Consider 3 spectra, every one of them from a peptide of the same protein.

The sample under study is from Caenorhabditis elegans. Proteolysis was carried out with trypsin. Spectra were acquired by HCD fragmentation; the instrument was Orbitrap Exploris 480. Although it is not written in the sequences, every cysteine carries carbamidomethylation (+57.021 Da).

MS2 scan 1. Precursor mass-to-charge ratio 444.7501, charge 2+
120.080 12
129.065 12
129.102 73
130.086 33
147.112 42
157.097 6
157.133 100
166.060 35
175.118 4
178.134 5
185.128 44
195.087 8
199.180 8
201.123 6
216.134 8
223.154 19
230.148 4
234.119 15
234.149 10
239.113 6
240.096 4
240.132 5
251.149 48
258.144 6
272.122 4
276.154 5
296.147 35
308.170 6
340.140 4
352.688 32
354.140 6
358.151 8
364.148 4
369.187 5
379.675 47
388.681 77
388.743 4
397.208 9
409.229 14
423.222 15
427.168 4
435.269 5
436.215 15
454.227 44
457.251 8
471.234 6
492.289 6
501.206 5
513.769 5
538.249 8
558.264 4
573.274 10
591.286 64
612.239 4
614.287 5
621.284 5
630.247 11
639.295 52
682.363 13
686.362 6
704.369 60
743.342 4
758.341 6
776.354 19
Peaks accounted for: 147.112 (y1), 397.208 (y3), 454.227 (y4), 591.286 (y5), 296.147 (y5^2+), 704.369 (y6), 352.688 (y6^2+), 409.229 (y7^2+), 185.128 (b2), 435.269 (b4), 492.289 (b5), 129.102 (y1-18), 130.086 (y1-17), 216.134 (y2-18), 436.215 (y4-18), 573.274 (y5-18), 686.362 (y6-18), 157.133 (a2), 195.087 (internal HG), 223.154 (internal IH-28), 251.149 (internal IH), 308.170 (internal IHG), 358.151 (internal HGY), 471.234 (internal IHGY)
Top candidate: AIIHGYSK [almost certain]

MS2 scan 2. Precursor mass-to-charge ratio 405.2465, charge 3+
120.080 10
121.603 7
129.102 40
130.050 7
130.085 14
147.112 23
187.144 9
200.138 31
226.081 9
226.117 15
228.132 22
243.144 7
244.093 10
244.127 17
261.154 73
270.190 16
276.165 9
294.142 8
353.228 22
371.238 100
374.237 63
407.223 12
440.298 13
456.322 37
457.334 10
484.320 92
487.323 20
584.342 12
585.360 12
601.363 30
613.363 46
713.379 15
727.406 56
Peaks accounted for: 147.112 (y1), 261.154 (y2), 374.237 (y3), 487.323 (y4), 601.363 (y5), 270.190 (b2), 371.238 (b3), 484.320 (b4), 613.363 (b5), 727.406 (b6), 129.102 (y1-18), 130.085 (y1-17), 243.144 (y2-18), 244.127 (y2-17), 584.342 (y5-17), 713.379 (y6-17), 353.228 (b3-18), 200.138 (internal NI-28), 226.081 (internal EN-18), 228.132 (internal NI), 244.093 (internal EN)
Top candidate: RLTLENIINK [almost certain]

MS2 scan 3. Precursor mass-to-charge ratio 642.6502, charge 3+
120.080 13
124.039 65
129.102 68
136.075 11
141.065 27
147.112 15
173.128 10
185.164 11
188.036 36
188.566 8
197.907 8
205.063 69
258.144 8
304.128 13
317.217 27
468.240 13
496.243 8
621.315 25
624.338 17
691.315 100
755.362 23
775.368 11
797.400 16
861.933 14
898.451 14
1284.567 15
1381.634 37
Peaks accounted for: 147.112 (y1), 797.400 (y7), 898.451 (y8), 1284.567 (y11), 1381.634 (y12), 691.315 (y12^2+), 755.362 (y13^2+), 205.063 (b2), 304.128 (b3), 775.368 (b14^2+), 129.102 (y1-18), 258.144 (y2-18), 141.065 (b2-64), 621.315 (prec-64^3+), 136.075 (immonium Y)
Top candidate: GM(+15.99)VIKPPCETGLYSTEK [almost certain]

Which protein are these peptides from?
Argonaute protein wago-1 (wago-1, Q21770).

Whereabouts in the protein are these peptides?
GMVIKPPCETGLYSTEK (566-582), RLTLENIINK (641-650), AIIHGYSK (778-785).

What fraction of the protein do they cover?
They cover 35 of 945 residues (4%).